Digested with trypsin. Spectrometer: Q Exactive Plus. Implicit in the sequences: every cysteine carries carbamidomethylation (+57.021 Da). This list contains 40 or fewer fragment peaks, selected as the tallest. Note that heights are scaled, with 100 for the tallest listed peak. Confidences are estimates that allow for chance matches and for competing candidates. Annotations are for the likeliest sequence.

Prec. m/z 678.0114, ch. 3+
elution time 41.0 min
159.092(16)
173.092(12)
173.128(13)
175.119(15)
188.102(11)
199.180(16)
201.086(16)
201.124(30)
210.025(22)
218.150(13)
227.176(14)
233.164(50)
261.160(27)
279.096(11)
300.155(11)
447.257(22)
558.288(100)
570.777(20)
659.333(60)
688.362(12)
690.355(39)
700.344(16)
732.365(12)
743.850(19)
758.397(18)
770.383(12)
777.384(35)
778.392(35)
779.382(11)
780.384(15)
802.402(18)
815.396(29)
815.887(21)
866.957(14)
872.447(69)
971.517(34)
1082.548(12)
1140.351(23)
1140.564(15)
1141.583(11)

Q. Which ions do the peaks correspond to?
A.
218.15  y2 +AK
558.29  y5 +PQD
659.33  y6 +T
758.40  y7 +V
872.45  y8 +N
971.52  y9 +V
261.16  b2 +FL
688.36  b6
802.40  b7 +N
201.12  y2-NH3
1082.55  y10-NH3
233.16  a2
300.16  int(LAD)

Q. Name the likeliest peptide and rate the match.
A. {"FLADIQNMQVNVTPQDAK": "high, 99%"}